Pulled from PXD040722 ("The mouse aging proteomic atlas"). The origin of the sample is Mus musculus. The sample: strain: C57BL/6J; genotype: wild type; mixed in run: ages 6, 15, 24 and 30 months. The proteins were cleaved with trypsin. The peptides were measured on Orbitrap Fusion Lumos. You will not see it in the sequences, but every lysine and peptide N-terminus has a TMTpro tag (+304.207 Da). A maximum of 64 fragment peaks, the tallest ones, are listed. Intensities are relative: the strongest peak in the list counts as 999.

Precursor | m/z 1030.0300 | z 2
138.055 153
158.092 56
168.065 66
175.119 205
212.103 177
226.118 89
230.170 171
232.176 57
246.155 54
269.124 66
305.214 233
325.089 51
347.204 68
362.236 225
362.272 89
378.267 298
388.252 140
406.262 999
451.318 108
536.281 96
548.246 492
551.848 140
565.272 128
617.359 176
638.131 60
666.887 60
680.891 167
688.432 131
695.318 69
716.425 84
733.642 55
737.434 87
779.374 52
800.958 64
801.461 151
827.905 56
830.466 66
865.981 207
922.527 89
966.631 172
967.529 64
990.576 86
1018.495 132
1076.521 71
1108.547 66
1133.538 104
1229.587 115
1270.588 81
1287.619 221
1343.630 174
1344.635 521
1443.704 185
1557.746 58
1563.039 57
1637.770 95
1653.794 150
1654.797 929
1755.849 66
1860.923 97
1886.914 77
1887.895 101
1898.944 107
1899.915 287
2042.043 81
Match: TPNVGGPGGPQVEW[+31.9898]TAR
Match confidence: 0.90
PTMs: dioxidation on W14
Chemical formula: C83[13C]7H140N24[15N]2O29
Theoretical neutral mass: 2058.0455 Da
Bond coverage: 9 of 16
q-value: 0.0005
Source protein: Myosin-14 (Myh14, Q6URW6)
Stretches of unproven order: P2-N3, P7-G9, P10-E13
Interpreted peaks:
138.055 153 ?
158.092 56 y1-NH3
168.065 66 ?
175.119 205 y1
212.103 177 internal-GGP
226.118 89 ?
230.170 171 ?
232.176 57 ?
246.155 54 y2
269.124 66 internal-GGPG
305.214 233 whole tag
325.089 51 ?
347.204 68 y3
362.236 225 ?
362.272 89 ?
378.267 298 a1
388.252 140 ?
406.262 999 b1
451.318 108 ?
536.281 96 internal-PGGPQV
548.246 492 y4-NH3
551.848 140 ?
565.272 128 y4
617.359 176 b3
638.131 60 ?
666.887 60 ?
680.891 167 ?
688.432 131 a4
695.318 69 ?
716.425 84 b4
733.642 55 ?
737.434 87 ?
779.374 52 ?
800.958 64 ?
801.461 151 ?
827.905 56 ?
830.466 66 b6
865.981 207 ?
922.527 89 ?
966.631 172 ?
967.529 64 ?
990.576 86 ?
1018.495 132 y8
1076.521 71 ?
1108.547 66 ?
1133.538 104 ?
1229.587 115 y11
1270.588 81 ?
1287.619 221 ?
1343.630 174 y13
1344.635 521 ?
1443.704 185 ?
1557.746 58 ?
1563.039 57 ?
1637.770 95 ?
1653.794 150 y16
1654.797 929 ?
1755.849 66 ?
1860.923 97 ?
1886.914 77 ?
1887.895 101 ?
1898.944 107 ?
1899.915 287 ?
2042.043 81 ?